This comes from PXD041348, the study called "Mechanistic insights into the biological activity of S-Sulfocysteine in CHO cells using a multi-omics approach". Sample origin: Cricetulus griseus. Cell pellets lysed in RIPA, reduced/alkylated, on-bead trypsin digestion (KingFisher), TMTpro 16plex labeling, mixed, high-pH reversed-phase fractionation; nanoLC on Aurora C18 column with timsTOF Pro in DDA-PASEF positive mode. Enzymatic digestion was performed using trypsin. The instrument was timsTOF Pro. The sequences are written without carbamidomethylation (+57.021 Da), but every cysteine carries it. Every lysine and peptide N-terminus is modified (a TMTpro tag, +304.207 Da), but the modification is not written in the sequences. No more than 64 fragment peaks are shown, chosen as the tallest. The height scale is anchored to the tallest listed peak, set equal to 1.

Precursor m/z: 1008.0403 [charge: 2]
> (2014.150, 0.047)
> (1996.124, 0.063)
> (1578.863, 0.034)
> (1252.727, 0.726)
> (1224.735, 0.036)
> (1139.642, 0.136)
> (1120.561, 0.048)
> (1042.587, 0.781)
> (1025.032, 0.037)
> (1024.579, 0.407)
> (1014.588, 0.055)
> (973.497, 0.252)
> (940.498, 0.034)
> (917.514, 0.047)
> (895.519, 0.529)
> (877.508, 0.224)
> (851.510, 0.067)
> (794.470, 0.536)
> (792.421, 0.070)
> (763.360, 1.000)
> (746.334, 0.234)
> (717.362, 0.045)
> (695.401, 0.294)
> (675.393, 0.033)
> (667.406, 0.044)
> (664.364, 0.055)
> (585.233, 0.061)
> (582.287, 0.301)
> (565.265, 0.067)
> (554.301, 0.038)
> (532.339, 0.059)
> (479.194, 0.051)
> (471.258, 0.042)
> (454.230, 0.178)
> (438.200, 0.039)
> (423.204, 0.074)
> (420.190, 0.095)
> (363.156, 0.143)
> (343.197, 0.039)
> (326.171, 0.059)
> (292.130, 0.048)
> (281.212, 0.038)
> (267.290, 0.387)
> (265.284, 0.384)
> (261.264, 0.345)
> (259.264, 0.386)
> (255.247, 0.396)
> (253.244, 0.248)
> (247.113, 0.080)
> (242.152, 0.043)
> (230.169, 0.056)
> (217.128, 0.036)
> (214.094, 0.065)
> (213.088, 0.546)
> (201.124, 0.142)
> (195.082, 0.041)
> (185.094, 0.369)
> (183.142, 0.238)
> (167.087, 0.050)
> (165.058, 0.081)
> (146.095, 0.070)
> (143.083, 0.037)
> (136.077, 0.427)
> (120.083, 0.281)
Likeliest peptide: NLYVTFPIPDLQQY (confidence 99%)
Mods: only the fixed ones
Molecular formula: C90[13C]7H144N18[15N]2O26
Precursor error: -3.8 ppm
Share of listed intensity explained: 64%
Bond coverage: 8 of 13
Neutral mass: 2014.066 Da
Order not shown by the fragments: N1-L2, P9-L11, Q12-Y14
Ions assigned:
- y6, 763.360
- b6, 1042.587
- b8, 1252.727
- int(PD), 213.088
- b4, 794.470
- b5, 895.519
- imm. Y, 136.077
- b6-H2O, 1024.579
- int(PDLQQ), 582.287
- b3, 695.401
- imm. F, 120.083
- y8, 973.497
- y6-NH3, 746.334
- b5-H2O, 877.508
- int(PDLQ), 454.230
- int(VT), 201.124
- b7, 1139.642
- y3-H2O, 420.190
- int(PD) iso1, 214.094
- int(IPD), 326.171
- b2, 532.339
- a6, 1014.588
- int(PIPDLQ), 664.364
- y9, 1120.561
- y2-H2O, 292.130
- a3, 667.406
- y3, 438.200
- a8, 1224.735